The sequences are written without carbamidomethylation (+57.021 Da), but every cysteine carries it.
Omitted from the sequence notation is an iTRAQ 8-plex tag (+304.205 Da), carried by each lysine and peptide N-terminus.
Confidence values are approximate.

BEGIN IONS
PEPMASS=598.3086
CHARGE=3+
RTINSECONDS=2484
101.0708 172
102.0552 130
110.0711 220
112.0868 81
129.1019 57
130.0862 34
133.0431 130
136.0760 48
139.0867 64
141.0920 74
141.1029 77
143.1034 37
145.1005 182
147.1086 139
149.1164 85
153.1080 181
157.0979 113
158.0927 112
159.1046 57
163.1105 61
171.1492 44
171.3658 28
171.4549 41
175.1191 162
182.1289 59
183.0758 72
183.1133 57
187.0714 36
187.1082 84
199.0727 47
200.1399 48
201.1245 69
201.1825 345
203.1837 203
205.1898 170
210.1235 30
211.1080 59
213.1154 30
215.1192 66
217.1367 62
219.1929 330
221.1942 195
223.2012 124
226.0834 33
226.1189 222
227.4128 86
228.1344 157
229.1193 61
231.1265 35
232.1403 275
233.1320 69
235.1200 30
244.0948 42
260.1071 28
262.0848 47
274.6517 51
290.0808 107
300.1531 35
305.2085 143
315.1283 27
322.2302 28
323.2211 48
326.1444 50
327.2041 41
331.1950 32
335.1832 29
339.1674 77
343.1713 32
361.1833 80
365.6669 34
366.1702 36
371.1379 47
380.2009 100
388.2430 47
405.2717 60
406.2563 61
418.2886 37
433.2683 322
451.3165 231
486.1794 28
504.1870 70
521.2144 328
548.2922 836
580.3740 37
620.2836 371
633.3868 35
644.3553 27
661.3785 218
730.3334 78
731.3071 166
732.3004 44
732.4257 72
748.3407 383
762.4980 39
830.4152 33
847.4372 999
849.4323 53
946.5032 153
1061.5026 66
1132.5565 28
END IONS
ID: QDLADVVQVCEGR
Posterior probability: 99%
Other candidates: none found
PTMs: only the fixed ones
Precursor mass error: -2.9 ppm
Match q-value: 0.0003
Observed mass: 1791.904 Da
Peaks accounted for: imm. Q 101.07; imm. E 102.06; imm. R-NH3 112.09; imm. C(cam) 133.04; y1-NH3 158.09; y1 175.12; internal-AD 187.07; internal-VQ-CO 200.14; internal-DL-CO 201.12; internal-VQ 228.13; internal-DL 229.12; y2 232.14; internal-VC 260.11; internal-CE-CO 262.08; internal-CE 290.08; internal-DLA 300.15; internal-VVQ 327.20; y3-H2O 343.17; y3 361.18; y6-H2O^2+ 365.67; a1 405.27; b1 433.27; y4-NH3 504.19; y4 521.21; b2 548.29; y5 620.28; a3 633.39; b3-NH3 644.36; b3 661.38; y6-H2O 730.33; y6-NH3 731.31; b4 732.43; y6 748.34; b5-NH3 830.42; b5 847.44; b6 946.50; y9 1061.50; y10 1132.56

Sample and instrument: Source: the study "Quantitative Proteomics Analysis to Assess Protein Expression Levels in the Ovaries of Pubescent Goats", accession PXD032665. Origin (species): Capra hircus. Sample details: strain: Anhui white goat; material: ovary; itraq mix: prepubertal and pubertal ovaries. The proteins had been digested by trypsin. The spectra were recorded on Q Exactive HF.